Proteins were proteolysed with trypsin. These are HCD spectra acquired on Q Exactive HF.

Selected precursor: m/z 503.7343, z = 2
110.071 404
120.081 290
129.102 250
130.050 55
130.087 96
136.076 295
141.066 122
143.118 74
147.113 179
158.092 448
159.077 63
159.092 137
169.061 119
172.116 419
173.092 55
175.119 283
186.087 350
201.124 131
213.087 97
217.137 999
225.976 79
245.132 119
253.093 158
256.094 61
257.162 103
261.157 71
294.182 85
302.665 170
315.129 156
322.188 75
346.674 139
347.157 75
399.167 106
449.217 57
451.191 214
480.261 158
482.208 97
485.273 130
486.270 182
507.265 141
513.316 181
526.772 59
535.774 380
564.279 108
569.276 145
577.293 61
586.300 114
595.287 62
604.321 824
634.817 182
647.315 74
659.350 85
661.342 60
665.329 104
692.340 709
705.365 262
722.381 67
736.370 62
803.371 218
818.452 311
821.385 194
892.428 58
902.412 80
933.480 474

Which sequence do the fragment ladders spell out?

For precursor m/z 503.7343 and charge 2+: neutral mass 1005.454 Da.

y series, C-terminal end first, starting from the mass of water plus a proton (19.018):
y1 147.113: +128.095 = K
y2 294.182: +147.069 = F
y3 480.261: +186.079 = W
y4 595.287: +115.026 = D
y5 692.340: +97.053 = P
y6 821.385: +129.045 = E
y7 892.428: +71.043 = A
Whole peptide (MH+) minus the last y ion: 114.03 = N

b-ion ladder, read starting at the N-terminus, from a single proton (1.007):
b2 186.087: +185.080 = maybe A + N, or G + Q; order not shown
b3 315.129: +129.042 = E

Record: peptide NAEPDWFK, matched; mass 1005.456 Da, calculated.

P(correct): 0.99
Explained peaks: y1 147.113 | y2 294.182 | y3 480.261 | y4 595.287 | y5 692.340 | y5++ 346.674 | y6 821.385 | y7 892.428 | b2 186.087 | b3 315.129 | y1-H2O 129.102 | y1-NH3 130.087 | y6-H2O 803.371 | b2-NH3 169.061 | a2 158.092 | int. PDW 399.167 | F immonium 120.081 | W immonium 159.092